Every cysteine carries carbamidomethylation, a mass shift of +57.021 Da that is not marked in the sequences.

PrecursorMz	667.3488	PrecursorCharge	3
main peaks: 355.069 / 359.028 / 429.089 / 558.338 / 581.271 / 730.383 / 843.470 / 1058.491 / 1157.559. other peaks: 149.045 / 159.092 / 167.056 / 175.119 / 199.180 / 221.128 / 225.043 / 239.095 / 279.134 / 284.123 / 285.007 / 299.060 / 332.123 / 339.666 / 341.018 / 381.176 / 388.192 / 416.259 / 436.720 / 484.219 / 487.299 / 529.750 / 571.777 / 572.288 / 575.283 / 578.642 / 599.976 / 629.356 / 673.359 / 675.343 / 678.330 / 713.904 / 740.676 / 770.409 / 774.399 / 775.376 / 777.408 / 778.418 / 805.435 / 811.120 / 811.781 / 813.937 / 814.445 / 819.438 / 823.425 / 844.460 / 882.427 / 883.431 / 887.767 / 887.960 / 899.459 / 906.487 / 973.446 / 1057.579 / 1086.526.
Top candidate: WPEAPPPPADVLGDAALQR, tentative, 50% / PWEAPPPPADVLGDAALQR, tentative, 45%
Two adjacent residues could be the other way round.
Observed mass: 1999.025 Da
Assigned peaks, taking the likeliest candidate: 175.12 is y_1, 416.26 is y_3, 487.30 is y_4, 558.34 is y_5, 673.36 is y_6, 730.38 is y_7, 843.47 is y_8, 484.22 is b_4, 581.27 is b_5, 678.33 is b_6, 775.38 is b_7, 1058.49 is b_10, 1157.56 is b_11, 284.12 is int. PAD, 381.18 is int. PPAD, 575.28 is int. PPPPAD, 159.09 is imm. W

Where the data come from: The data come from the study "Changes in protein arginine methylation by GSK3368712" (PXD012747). Sample origin: Homo sapiens. Proteolysis was carried out with trypsin. Fragmentation = HCD.